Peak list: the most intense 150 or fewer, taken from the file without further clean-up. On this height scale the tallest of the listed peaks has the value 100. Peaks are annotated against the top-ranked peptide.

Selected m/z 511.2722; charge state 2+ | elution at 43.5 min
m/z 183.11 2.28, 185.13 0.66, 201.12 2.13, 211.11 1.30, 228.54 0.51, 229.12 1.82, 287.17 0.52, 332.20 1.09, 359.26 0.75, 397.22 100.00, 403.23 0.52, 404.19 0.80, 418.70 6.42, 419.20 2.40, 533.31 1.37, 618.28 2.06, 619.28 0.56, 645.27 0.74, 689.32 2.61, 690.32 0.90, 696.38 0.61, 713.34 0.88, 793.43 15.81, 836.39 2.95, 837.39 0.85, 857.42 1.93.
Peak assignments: 397.22 (y_6^2+) | 793.43 (y_6) | 201.12 (a_2) | 857.42 (b_7-H2O) | 229.12 (b_2) | 533.31 (y_4) | 211.11 (b_2-H2O) | 359.26 (y_3) | 645.27 (b_5-H2O) | 696.38 (y_5)
Putative IDs:
1) EVPYC(pam)IVK (confidence 40%)
Neutral mass: 1020.530 Da

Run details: Biological source: Plasmodium falciparum 3D7. Recorded for this sample: material: schizonts (in human erythrocytes); extract: anti-HA immunoprecipitate, SDS-PAGE gel band; fraction: gel band H. Peptides were produced with trypsin as the protease. Fragmentation: CID; instrument: Orbitrap Fusion Lumos.